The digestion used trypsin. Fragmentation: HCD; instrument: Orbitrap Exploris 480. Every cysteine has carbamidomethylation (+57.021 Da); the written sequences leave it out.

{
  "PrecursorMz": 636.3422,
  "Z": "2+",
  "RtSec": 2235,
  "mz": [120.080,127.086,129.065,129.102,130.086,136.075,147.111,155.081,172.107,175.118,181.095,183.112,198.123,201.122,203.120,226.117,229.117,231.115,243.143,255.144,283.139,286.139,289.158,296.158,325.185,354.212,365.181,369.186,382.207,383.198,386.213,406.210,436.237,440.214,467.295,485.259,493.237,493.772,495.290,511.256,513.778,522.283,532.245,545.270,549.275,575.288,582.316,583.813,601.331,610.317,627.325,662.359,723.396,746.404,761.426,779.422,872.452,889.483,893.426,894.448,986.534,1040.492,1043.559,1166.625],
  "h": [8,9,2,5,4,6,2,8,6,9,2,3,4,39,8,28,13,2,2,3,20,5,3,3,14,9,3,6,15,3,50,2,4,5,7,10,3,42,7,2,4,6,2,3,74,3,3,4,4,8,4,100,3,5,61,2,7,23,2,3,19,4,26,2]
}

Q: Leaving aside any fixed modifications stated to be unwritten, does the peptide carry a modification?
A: No, there is none to report.

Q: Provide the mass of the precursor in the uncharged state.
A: M = (m/z − 1.00728) × 2 = 1270.670 Da.

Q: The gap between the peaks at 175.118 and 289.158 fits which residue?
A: The step is 114.040; asparagine (N) has residue mass 114.043 and matches it.

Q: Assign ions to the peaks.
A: 175.118 is y1 +R | 289.158 is y2 +N | 386.213 is y3 +P | 549.275 is y4 +Y | 662.359 is y5 +I | 761.426 is y6 +V | 889.483 is y7 +Q | 986.534 is y8 +P | 493.772 is y8++ | 1043.559 is y9 +G | 522.283 is y9++ | 229.117 is b2 +DL | 286.139 is b3 +G | 610.317 is b6 +PQV | 723.396 is b7 +I | 369.186 is y3-NH3 | 532.245 is y4-NH3 | 872.452 is y7-NH3 | 485.259 is y8-NH3++ | 365.181 is b4-H2O | 493.237 is b5-H2O | 201.122 is a2 | 127.086 is internal-GP-CO | 155.081 is internal-GP | 198.123 is internal-PQ-CO | 226.117 is internal-PQ | 283.139 is internal-GPQ | 325.185 is internal-PQV | 382.207 is internal-GPQV | 601.331 is internal-PQVIY | 136.075 is immonium Y

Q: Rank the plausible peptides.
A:
#1 DLGPQVIYPNR (confidence 0.99)

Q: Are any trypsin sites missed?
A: None were missed.